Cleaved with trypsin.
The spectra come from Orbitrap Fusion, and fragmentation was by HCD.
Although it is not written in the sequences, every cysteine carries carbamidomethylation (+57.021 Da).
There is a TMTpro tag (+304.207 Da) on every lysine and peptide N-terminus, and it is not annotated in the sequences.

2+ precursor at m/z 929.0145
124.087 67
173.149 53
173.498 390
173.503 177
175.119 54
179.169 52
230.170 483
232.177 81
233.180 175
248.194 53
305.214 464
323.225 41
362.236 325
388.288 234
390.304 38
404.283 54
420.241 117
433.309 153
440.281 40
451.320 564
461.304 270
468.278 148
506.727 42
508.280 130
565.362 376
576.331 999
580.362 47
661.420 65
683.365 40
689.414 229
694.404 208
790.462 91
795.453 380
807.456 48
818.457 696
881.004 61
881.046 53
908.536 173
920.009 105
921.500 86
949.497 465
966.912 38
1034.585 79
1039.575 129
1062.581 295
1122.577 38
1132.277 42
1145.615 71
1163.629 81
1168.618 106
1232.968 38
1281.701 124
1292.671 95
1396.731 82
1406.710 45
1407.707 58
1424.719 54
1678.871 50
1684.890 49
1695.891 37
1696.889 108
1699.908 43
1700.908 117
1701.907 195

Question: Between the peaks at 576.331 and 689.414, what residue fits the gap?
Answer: The separation is 113.083, consistent with leucine or isoleucine (L/I) at residue mass 113.084.

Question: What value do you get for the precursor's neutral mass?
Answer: (m/z − 1.00728) × 2 = 1856.014 Da.

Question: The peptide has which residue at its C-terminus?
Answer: Lysine (K).

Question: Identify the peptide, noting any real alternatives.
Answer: GVDLEMLTENK (99%)

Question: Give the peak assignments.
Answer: 305.214 tag ion, 362.236 b1, 433.309 a2, 451.320 y1, 461.304 b2, 565.362 y2, 576.331 b3, 661.420 a4, 689.414 b4, 694.404 y3, 790.462 a5, 795.453 y4, 818.457 b5, 908.536 y5, 920.009 precursor-H2O 2+, 921.500 a6, 949.497 b6, 1034.585 a7, 1039.575 y6, 1062.581 b7, 1145.615 b8-H2O, 1163.629 b8, 1168.618 y7, 1281.701 y8, 1292.671 b9, 1396.731 y9, 1406.710 b10, 1407.707 b10 isotope